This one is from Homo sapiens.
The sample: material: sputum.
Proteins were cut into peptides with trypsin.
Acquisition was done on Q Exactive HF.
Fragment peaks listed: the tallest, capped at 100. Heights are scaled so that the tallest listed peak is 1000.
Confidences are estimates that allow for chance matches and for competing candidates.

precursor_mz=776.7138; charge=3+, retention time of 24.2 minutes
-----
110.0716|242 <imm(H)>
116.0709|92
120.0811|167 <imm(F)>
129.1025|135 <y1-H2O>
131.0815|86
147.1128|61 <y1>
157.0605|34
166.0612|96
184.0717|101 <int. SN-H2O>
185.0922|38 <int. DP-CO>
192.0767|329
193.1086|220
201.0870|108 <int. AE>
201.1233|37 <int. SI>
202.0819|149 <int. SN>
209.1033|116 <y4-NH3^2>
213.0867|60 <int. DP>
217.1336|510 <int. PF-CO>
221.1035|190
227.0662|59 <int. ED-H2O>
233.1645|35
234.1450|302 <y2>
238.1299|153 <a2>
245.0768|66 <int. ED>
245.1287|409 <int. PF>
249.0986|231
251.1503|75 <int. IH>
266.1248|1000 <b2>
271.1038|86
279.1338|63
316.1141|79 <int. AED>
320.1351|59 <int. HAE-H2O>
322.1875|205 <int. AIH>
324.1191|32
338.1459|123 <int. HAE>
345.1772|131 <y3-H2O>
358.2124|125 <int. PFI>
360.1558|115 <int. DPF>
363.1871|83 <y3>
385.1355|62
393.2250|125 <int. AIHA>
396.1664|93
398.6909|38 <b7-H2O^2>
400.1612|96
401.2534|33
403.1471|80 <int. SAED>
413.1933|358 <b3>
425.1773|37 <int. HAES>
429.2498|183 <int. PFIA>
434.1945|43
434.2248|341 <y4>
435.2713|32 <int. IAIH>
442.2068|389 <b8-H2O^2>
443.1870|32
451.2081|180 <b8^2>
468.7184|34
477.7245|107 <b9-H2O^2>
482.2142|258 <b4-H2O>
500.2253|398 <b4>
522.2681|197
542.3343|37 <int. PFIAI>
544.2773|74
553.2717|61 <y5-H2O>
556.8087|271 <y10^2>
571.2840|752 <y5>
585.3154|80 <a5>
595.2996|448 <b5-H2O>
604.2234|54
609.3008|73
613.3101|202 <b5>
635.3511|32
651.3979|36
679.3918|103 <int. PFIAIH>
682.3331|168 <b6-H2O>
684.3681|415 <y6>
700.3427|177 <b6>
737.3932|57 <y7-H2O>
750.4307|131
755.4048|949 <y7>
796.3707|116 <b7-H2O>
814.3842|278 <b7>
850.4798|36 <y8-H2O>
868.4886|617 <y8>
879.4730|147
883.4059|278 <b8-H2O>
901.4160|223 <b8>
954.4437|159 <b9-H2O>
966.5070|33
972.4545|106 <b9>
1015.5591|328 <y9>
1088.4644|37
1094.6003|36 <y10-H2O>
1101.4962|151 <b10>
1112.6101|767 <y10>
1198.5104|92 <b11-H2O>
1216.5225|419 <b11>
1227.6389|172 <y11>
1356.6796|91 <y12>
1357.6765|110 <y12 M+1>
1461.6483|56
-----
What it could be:
* [+57.0215]-AHFSISNSAEDPFIAIHAESK, moderate, 70%
Neutral mass: 2327.120 Da